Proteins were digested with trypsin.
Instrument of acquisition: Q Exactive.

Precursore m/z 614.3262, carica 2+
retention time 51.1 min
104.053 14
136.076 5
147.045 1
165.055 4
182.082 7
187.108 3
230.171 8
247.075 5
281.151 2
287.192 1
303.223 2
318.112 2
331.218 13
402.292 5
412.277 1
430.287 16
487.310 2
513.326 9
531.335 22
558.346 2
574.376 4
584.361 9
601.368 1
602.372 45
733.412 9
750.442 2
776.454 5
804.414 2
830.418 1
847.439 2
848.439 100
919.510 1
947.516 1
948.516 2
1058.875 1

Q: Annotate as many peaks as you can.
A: 182.08 (y1+ +Y), 281.15 (y2+ +V), 331.22 (b1+ +[TMT6plex]-T), 430.29 (b2+ +V), 531.34 (b3+ +T), 602.37 (b4+ +A), 733.41 (b5+ +M), 848.44 (b6+ +D), 947.52 (b7+ +V), 412.28 (b2-H2O+), 513.33 (b3-H2O+), 584.36 (b4-H2O+), 303.22 (a1+), 402.29 (a2+), 574.38 (a4+), 919.51 (a7+), 247.08 (MD internal), 318.11 (AMD internal), 104.05 (immonium M), 136.08 (immonium Y), 230.17 (tag ion), 948.52 (b7+ 13C)

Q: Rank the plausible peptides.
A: [TMT6plex]-TVTAMDVVY [99%]

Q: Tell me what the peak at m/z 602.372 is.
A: Peak at m/z 602.372, assigned b4+: the first 4 residues (TVTA), charge 1+.

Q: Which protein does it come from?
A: Histone H4 (LOC141381029, A0AC58IZ17), residues 81 to 89; number of other genes with the same peptide: 3.

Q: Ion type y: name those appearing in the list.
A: y1 and y2.